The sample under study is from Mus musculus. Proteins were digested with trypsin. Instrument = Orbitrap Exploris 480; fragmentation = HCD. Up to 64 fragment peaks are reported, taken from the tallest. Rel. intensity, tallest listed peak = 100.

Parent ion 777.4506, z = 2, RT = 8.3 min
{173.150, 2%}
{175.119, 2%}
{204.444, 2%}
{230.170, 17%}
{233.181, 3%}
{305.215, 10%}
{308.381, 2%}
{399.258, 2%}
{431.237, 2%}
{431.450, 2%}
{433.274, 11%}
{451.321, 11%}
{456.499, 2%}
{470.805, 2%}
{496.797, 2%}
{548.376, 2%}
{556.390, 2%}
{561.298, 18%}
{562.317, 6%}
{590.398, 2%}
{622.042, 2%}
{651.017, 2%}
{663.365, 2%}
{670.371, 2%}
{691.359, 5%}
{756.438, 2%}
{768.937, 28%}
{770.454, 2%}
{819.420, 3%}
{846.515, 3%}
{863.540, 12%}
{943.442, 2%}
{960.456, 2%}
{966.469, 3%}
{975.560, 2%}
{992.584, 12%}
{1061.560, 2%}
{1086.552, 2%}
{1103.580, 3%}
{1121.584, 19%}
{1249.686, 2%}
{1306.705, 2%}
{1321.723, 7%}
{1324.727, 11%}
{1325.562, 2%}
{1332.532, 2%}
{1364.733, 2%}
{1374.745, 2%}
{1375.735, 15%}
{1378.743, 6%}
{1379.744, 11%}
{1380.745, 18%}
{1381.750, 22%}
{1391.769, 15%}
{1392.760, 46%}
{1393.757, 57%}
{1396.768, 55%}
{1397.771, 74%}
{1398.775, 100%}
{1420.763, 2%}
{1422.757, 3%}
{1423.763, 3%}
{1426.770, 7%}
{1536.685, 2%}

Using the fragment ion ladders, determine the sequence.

A precursor at m/z 777.4506 with charge 2+ means a neutral mass of 1552.887 Da.

In the y series, reading runs from the C-terminus and begins at water plus a proton (19.018):
y1 451.321: +432.303 = K(+304.21)
y? 863.540: +412.219 = an unresolved gap
y? 992.584: +129.044 = E
Subtracting the last y ion from MH+: 561.31 = possibly A + W, or E + Q, after taking off the terminal +304.21 (order not shown)

The b series goes from the N-terminus, and its starting value is a proton (1.007):
b1 433.274: +432.267 = Q with the terminal +304.21
b2 562.317: +129.043 = E
b3 691.359: +129.042 = E
b4 819.420: +128.061 = Q
b6 1103.580: +284.160 = possibly Q + R (order not shown)
The last b ion falls 432.30 short of MH+ minus water, which corresponds to K(+304.21)

Reading, N- to C-terminus: (tmtpro)-QEEQ[284.160]K(tmtpro) (unresolved stretches are given as masses).

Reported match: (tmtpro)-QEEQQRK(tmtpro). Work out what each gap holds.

284.160: QR, 284.160 by calculation
Whole peptide: calculated 1552.882 Da, measured 1552.887.

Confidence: 98%
Fragment assignments: y1 +K(tmtpro) (451.321), y4 +QQR (863.540), y5 +E (992.584), y5 2+ (496.797), b1 +(tmtpro)-Q (433.274), b2 +E (562.317), b3 +E (691.359), b4 +Q (819.420), b6 +QR (1103.580), y2-NH3 (590.398), y4-NH3 (846.515), y5-NH3 (975.560), b6-NH3 (1086.552), a3 (663.365), p-NH3 2+ (768.937), tag ion (305.215)